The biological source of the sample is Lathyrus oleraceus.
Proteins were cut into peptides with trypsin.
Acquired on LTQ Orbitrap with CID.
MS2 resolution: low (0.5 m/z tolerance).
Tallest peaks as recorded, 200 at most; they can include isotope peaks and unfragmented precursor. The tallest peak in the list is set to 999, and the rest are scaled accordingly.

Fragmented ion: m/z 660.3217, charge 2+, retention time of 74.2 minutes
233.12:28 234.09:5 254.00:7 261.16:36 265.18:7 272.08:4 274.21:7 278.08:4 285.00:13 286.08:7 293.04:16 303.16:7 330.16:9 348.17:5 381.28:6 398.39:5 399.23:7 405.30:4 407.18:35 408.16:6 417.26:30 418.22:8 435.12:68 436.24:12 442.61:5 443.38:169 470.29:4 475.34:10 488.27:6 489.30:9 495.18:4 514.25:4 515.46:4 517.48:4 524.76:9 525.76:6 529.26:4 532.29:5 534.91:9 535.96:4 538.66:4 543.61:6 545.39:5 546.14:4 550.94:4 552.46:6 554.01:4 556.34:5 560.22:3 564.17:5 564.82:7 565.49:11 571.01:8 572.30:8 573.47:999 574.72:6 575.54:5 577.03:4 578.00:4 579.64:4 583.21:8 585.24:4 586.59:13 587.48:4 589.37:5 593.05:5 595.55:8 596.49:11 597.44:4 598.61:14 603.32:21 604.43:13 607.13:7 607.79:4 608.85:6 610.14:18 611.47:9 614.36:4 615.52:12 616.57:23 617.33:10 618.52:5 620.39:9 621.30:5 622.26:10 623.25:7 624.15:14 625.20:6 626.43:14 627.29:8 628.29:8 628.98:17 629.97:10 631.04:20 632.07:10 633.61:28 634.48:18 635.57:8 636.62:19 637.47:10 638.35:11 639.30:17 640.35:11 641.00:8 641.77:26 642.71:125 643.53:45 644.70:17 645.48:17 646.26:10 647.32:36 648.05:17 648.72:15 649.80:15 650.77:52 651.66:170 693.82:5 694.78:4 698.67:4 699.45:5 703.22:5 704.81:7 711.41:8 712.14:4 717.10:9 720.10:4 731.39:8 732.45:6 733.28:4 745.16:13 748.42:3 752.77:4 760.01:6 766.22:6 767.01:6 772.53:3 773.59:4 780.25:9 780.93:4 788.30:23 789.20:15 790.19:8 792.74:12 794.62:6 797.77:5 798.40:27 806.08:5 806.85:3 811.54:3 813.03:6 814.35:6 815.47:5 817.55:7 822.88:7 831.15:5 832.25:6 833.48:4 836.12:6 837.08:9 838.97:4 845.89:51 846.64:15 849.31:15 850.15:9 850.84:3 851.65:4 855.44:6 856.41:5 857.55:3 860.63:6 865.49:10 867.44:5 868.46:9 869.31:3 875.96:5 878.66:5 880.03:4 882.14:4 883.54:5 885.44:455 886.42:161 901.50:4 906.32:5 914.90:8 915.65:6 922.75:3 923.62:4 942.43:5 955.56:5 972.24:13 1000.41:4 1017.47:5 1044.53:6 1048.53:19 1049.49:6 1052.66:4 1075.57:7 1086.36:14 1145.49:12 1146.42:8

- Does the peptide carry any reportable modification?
  Nope.

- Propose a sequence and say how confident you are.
  #1 SSPYPGQNSVQR, very strong

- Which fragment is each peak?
  y10^2 at 573.47, y8 at 885.44, y8^2 at 443.38, y8 M+1 at 886.42, b4 at 435.12, a4 at 407.18, b4-H2O at 417.26, y7 at 788.30, y5 at 603.32, y7 M+1 at 789.20, b4 M+1 at 436.24, b4-H2O M+1 at 418.22

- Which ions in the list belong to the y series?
  y5, y7, y8 and y10.

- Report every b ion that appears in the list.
  b4.